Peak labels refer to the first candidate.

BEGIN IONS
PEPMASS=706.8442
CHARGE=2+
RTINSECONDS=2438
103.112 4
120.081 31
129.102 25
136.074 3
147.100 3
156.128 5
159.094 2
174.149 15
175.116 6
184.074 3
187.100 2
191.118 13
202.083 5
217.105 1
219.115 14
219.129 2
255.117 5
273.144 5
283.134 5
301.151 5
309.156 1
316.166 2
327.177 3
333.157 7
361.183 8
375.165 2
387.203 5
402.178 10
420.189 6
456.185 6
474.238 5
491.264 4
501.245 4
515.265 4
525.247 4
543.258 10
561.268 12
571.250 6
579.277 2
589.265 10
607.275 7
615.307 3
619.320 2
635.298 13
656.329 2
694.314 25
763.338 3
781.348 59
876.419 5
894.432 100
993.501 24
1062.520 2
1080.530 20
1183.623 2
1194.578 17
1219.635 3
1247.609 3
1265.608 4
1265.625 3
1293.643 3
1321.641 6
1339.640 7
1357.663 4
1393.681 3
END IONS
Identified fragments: [(175.116, "y1"), (361.183, "y3"), (694.314, "y6"), (781.348, "y7"), (894.432, "y8"), (993.501, "y9"), (1080.530, "y10"), (1194.578, "y11"), (1265.608, "y12"), (219.115, "b2"), (333.157, "b3"), (420.189, "b4"), (763.338, "y7-H2O"), (876.419, "y8-H2O"), (1062.520, "y10-H2O"), (1247.609, "y12-H2O"), (402.178, "b4-H2O"), (501.245, "b5-H2O"), (615.307, "b6-NH3"), (191.118, "a2"), (202.083, "internal-NS"), (301.151, "internal-NSV"), (120.081, "F immonium")]
Sequences that fit:
1. FANSVLSGFEGER (99%)
Mods: none; Intensity explained: 64%; Cleavages seen: 9 of 12; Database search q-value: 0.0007; Observed mass: 1411.674 Da; Order not shown by the fragments: G8-E10, G11-E12

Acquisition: The peptides come from proteins digested with trypsin.